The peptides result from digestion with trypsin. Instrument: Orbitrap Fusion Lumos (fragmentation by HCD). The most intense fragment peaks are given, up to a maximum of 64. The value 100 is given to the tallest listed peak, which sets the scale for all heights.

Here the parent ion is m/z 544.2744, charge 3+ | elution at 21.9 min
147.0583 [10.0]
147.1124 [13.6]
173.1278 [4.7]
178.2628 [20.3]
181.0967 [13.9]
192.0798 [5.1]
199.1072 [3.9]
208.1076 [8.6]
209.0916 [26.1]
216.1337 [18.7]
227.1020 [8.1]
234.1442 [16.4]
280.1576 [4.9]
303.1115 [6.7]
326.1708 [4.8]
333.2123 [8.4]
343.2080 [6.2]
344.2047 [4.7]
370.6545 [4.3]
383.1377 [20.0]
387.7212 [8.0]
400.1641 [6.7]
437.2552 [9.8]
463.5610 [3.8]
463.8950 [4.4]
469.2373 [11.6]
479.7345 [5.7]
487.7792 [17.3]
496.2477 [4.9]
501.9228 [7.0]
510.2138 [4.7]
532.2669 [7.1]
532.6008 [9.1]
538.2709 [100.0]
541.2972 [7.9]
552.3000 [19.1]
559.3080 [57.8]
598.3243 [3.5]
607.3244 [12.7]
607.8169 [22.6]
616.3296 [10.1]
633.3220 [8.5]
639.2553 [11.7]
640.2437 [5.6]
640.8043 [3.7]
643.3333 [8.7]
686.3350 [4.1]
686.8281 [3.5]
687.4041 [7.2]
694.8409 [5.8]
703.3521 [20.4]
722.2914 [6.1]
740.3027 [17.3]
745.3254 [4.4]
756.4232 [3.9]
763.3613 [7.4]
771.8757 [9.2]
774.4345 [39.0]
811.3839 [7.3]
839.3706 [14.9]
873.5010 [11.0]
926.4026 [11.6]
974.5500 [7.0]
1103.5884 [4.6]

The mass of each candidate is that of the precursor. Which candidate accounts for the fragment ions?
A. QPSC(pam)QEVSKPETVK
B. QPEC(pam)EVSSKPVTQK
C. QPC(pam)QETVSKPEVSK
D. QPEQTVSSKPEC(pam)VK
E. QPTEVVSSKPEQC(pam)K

C.

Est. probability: 90%
Peaks accounted for: y1 at 147.1124; y2 at 234.1442; y3 at 333.2123; y5 at 559.3080; y5^2 at 280.1576; y6 at 687.4041; y6^2 at 344.2047; y7 at 774.4345; y7^2 at 387.7212; y8 at 873.5010; y8^2 at 437.2552; y9 at 974.5500; y9^2 at 487.7792; y10 at 1103.5884; y10^2 at 552.3000; y11^2 at 616.3296; y12^2 at 703.3521; y12^3 at 469.2373; b3 at 400.1641; y2-18 at 216.1337; y5-18 at 541.2972; y7-18 at 756.4232; y11-18^2 at 607.3244; y11-17^2 at 607.8169; y12-17^2 at 694.8409; b2-18 at 208.1076; b2-17 at 209.0916; b3-17 at 383.1377; b4-18 at 510.2138; b5-18 at 639.2553; b5-17 at 640.2437; b6-18 at 740.3027; b7-18 at 839.3706; b8-18 at 926.4026; b11-18^2 at 640.8043; prec-18^3 at 538.2709; int(PE-28) at 199.1072; int(PE) at 227.1020; int(C(pam)Q) at 303.1115; int(PEV) at 326.1708